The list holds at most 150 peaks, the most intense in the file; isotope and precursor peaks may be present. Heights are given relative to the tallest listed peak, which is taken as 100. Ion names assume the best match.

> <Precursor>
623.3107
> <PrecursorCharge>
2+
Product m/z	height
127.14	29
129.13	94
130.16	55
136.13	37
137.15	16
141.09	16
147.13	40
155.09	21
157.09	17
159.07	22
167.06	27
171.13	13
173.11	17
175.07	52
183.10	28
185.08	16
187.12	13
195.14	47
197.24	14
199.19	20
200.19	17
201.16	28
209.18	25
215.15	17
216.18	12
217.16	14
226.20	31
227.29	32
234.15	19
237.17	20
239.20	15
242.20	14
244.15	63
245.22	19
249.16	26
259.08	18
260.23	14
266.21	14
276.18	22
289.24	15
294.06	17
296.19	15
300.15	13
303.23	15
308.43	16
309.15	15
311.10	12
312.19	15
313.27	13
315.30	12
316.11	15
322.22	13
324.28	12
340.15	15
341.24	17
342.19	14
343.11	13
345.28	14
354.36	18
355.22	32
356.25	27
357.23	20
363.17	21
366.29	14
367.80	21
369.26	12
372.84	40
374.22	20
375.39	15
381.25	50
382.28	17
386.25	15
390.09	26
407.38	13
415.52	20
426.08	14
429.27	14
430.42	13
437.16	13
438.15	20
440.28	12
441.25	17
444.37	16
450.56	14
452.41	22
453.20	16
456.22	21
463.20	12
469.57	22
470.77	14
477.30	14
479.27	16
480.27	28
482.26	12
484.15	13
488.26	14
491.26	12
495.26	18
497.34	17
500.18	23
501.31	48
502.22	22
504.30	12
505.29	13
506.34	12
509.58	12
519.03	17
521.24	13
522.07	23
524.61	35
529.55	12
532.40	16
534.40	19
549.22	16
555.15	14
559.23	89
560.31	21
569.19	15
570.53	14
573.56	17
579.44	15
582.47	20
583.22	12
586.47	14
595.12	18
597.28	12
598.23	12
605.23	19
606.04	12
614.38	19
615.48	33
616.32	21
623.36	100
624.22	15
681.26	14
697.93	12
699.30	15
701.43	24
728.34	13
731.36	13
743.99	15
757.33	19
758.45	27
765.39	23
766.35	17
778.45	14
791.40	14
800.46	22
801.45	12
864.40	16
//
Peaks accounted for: y1 at 147.13, y2 at 244.15, y5 at 615.48, y6 at 728.34, y10++ at 559.23, b2 at 276.18, b4 at 390.09, y1-H2O at 129.13, y2-H2O at 226.20, b2-NH3 at 259.08, b3-NH3 at 316.11
Sequence: QM[+15.9949]GGQLLEEPK (confidence 0.99)
Molecular formula: C52H88N14O19S; Monoisotopic mass: 1244.6071 Da; Error: -0.2 ppm; Share of listed intensity explained: 14%; Backbone bonds with an ion: 7 of 10; Protein: Netrin receptor UNC5C (Unc5c, O08747); Residues: 720-730; Precursor neutral mass: 1244.607 Da; Residues whose order the peaks leave open: L7-E9

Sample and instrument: organism=Mus musculus. Recorded for this sample: material: spinal cord lysate; extract: SDS-PAGE gel slice, in-gel trypsin digest. The data come from Orbitrap Fusion Lumos. Expect fragment mass errors of up to 0.5 m/z.